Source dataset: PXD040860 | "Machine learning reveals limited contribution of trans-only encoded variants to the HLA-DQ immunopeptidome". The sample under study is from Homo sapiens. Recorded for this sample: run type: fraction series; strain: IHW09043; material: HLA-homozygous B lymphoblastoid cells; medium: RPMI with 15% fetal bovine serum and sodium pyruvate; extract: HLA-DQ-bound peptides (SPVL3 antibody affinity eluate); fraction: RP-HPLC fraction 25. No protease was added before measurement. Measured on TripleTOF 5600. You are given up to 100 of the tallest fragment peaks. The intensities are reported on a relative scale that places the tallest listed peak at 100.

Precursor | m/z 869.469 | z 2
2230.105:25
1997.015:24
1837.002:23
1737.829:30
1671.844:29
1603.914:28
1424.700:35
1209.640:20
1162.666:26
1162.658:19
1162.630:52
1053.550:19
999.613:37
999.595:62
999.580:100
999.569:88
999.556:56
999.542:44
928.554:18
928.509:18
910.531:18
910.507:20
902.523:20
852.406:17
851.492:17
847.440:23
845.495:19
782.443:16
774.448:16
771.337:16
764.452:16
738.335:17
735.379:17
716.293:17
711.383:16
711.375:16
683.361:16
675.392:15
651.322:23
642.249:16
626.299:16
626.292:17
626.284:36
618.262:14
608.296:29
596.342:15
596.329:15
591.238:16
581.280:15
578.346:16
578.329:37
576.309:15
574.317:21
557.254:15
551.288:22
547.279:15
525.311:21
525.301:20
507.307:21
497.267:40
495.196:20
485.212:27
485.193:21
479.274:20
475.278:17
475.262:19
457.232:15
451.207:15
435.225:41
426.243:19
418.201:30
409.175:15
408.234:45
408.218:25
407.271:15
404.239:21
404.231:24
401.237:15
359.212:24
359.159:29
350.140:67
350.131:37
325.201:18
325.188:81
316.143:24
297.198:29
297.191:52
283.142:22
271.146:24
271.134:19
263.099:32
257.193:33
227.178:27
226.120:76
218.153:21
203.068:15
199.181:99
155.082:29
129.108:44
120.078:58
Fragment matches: y2 +KA (218.153) | y3 +W (404.231) | y4 +A (475.262) | y5 +V (574.317) | y6 +T (675.392) | y7 +V (774.448) | y8 +A (845.495) | y9 +G (902.523) | y10 +P (999.556) | y11 +Y (1162.630) | y13 +DF (1424.700) | b2 +LI (227.178) | b5 +SDF (576.309) | a2 (199.181) | Imm-F (120.078)
Best match: LISDFYPGAVTVAWKA 99%
Modifications: none
Molecular formula: C84H124N18O22
Monoisotopic mass: 1736.9138 Da
Observed mass: 1736.923 Da